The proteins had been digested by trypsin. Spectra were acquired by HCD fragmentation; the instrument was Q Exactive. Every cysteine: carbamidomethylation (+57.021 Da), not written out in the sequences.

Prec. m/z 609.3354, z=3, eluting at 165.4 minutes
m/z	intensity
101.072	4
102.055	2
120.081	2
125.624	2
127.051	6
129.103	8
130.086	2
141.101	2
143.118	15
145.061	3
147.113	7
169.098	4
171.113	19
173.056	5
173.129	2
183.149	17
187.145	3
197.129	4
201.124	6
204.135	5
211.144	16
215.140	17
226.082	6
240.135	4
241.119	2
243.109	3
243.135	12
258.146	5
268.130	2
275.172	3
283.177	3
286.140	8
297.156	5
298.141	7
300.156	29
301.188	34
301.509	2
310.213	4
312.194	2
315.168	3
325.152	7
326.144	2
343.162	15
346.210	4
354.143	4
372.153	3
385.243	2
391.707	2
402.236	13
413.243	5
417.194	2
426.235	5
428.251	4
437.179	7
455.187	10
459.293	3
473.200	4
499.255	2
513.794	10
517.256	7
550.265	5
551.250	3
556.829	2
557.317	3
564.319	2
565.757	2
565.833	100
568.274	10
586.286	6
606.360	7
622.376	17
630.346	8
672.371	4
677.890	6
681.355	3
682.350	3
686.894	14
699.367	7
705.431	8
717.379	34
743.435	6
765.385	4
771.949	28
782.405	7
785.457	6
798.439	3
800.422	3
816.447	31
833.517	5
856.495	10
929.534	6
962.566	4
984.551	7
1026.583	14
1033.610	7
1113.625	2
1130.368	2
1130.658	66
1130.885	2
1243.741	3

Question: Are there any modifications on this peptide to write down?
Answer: No modifications to list.

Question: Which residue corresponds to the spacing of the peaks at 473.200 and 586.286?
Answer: The step is 113.086; leucine or isoleucine (L/I) has residue mass 113.084 and matches it.

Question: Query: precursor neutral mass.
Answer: The expression (m/z − 1.00728) × 3 evaluates to 1824.984 Da.

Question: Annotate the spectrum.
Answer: imm Q (101.07) | a1 (102.06) | y1-H2O (129.10) | y1-NH3 (130.09) | y1 (147.11) | y2 (204.14) | b2-H2O (226.08) | y3-H2O (283.18) | y3 (301.19) | PLV internal (310.21) | LTP internal (312.19) | b3-H2O (354.14) | b3 (372.15) | y4 (402.24) | b4-H2O (455.19) | b4 (473.20) | y5-H2O (499.26) | y10²⁺ (513.79) | y11²⁺ (564.32) | b5-H2O (568.27) | b5 (586.29) | y6 (630.35) | b6-H2O (681.36) | b6-NH3 (682.35) | b6 (699.37) | y7 (717.38) | b7-H2O (782.41) | y8-H2O (798.44) | b7 (800.42) | y8 (816.45) | y9 (929.53) | y10 (1026.58)

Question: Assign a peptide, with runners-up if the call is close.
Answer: ENQTILTPLVSLDTPGK
Assignment confidence: 99%

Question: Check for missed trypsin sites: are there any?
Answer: The peptide contains none.

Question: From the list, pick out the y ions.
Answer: y1, y2, y3, y4, y6, y7, y8, y9, y10 and y11.

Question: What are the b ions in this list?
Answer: b3, b4, b5, b6 and b7.

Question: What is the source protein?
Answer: Glyoxalase domain-containing protein 4 (GLOD4, A0A8V1AKQ0, Gallus gallus), residues 233 to 249.